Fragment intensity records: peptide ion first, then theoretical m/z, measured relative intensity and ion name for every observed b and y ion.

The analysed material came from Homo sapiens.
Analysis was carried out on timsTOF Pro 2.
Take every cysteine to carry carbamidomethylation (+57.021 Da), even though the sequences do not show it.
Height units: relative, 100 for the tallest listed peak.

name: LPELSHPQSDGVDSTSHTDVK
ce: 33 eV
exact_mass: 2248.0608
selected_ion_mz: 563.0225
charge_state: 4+
mz: [246.181, 339.184, 340.187, 361.208, 394.201, 437.717, 453.271, 462.256, 495.230, 540.303, 544.765, 573.275, 581.280, 599.315, 630.789, 630.815, 674.305, 677.362, 686.347, 738.334, 786.860, 787.394, 874.427, 894.413, 898.906, 902.473, 989.453, 989.505, 1002.451, 1019.969, 1088.522, 1104.532, 1145.543, 1161.553, 1260.622, 1347.602]
intensity: [62, 69, 36, 36, 42, 45, 29, 38, 100, 32, 51, 43, 35, 86, 53, 34, 46, 64, 45, 32, 88, 84, 49, 11, 39, 26, 74, 6, 24, 25, 23, 45, 35, 3, 30, 22]
label: ["y2", "b6++", "b3", "y3", "y7++", "y8++", "b4", "y4", "y9++", "b5", "y10++", "y11++", "b11++", "y5", "y12++", "b12++", "y13++", "b6", "y6", "y14++", "y15++", "y7", "y8", "b17++", "y17++", "b8", "y9", "b9", "b19++", "y19++", "y10", "b10", "y11", "b11", "b12", "y13"]

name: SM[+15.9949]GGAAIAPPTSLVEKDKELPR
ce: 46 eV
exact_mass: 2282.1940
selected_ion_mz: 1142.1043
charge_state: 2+
mz: [385.256, 491.192, 675.313, 772.366, 1608.896]
intensity: [100, 26, 52, 56, 64]
label: ["y3", "b6", "b8", "b9", "y14"]

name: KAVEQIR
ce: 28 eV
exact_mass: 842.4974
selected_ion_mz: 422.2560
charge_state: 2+
mz: [288.203, 416.262, 545.304, 644.373, 669.393, 715.410]
intensity: [45, 41, 30, 45, 16, 100]
label: ["y2", "y3", "y4", "y5", "b6", "y6"]

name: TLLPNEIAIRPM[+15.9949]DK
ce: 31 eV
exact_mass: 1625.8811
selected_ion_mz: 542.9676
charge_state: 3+
mz: [328.223, 409.175, 480.271, 506.228, 544.792, 601.814, 650.340, 662.329, 668.361, 706.882, 775.413, 846.450, 959.534, 1088.577, 1202.620]
intensity: [20, 25, 39, 26, 35, 41, 100, 47, 23, 42, 20, 31, 22, 32, 23]
label: ["b3", "y3", "y8++", "y4", "y9++", "y10++", "y11++", "y5", "b6", "y12++", "y6", "y7", "y8", "y9", "y10"]

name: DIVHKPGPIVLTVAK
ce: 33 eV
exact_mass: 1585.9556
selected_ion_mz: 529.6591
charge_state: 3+
mz: [218.150, 229.118, 317.218, 328.187, 418.266, 420.781, 465.246, 479.279, 528.814, 531.350, 561.866, 585.356, 593.341, 630.395, 630.419, 635.880, 679.930, 685.414, 690.393, 743.503, 747.415, 840.555, 844.468, 897.577, 957.552, 994.630, 1056.620, 1122.724, 1169.704]
intensity: [13, 13, 26, 30, 21, 26, 30, 21, 48, 51, 33, 29, 46, 36, 100, 20, 23, 16, 10, 27, 21, 11, 11, 21, 12, 73, 11, 11, 11]
label: ["y2", "b2", "y3", "b3", "y4", "y8++", "b4", "b9++", "b10++", "y5", "y11++", "b11++", "b5", "y12++", "y6", "b12++", "y13++", "b13++", "b6", "y7", "b7", "y8", "b8", "y9", "b9", "y10", "b10", "y11", "b11"]

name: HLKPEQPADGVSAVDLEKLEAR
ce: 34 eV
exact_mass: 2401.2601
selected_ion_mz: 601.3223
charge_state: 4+
mz: [246.156, 251.150, 308.692, 373.214, 379.245, 415.730, 429.756, 487.269, 488.283, 536.803, 537.272, 586.807, 605.341, 615.838, 616.378, 630.323, 693.883, 733.399, 745.420, 751.396, 786.915, 835.441, 858.504, 899.471, 973.531, 1072.600, 1073.537, 1143.637, 1230.669]
intensity: [49, 63, 53, 60, 47, 46, 70, 46, 46, 15, 45, 57, 29, 55, 27, 33, 43, 64, 68, 73, 48, 41, 100, 17, 29, 24, 20, 25, 19]
label: ["y2", "b2", "y5++", "y6++", "b3", "b7++", "y7++", "y8++", "y4", "y9++", "b10++", "b11++", "b5", "y11++", "y5", "b12++", "y13++", "b6", "y6", "y14++", "y15++", "y16++", "y7", "y17++", "y8", "y9", "b10", "y10", "y11"]

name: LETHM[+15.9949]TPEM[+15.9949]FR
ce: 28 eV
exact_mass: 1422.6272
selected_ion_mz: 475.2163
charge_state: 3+
mz: [322.187, 348.163, 365.165, 469.223, 472.204, 481.241, 540.734, 591.258, 598.265, 628.276, 655.779, 695.318, 729.324, 796.366, 943.401]
intensity: [26, 63, 35, 48, 51, 30, 100, 14, 74, 3, 55, 22, 26, 35, 46]
label: ["y2", "y5++", "b6++", "y3", "y7++", "b4", "y8++", "y9++", "y4", "b5", "y10++", "y5", "b6", "y6", "y7"]

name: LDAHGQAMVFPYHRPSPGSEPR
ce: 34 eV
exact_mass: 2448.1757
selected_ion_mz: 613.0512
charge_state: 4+
mz: [272.172, 347.169, 412.690, 437.214, 491.757, 494.236, 545.268, 560.286, 622.294, 641.818, 642.321, 690.344, 693.331, 729.353, 763.879, 813.413, 824.372, 826.405, 878.933, 914.452, 923.440, 978.481, 981.476, 1006.992]
intensity: [19, 27, 16, 38, 40, 17, 11, 31, 19, 24, 46, 100, 88, 17, 19, 29, 17, 35, 21, 12, 14, 16, 3, 17]
label: ["y2", "b7++", "b8++", "b4", "y9++", "b5", "y5", "y10++", "b6", "y11++", "y6", "y12++", "b7", "y7", "y13++", "y14++", "b8", "y8", "y15++", "y16++", "b9", "y17++", "b18++", "y18++"]

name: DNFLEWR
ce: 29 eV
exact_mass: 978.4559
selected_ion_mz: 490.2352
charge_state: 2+
mz: [361.198, 377.146, 490.230, 490.241, 603.325, 750.393]
intensity: [31, 29, 39, 41, 100, 24]
label: ["y2", "b3", "b4", "y3", "y4", "y5"]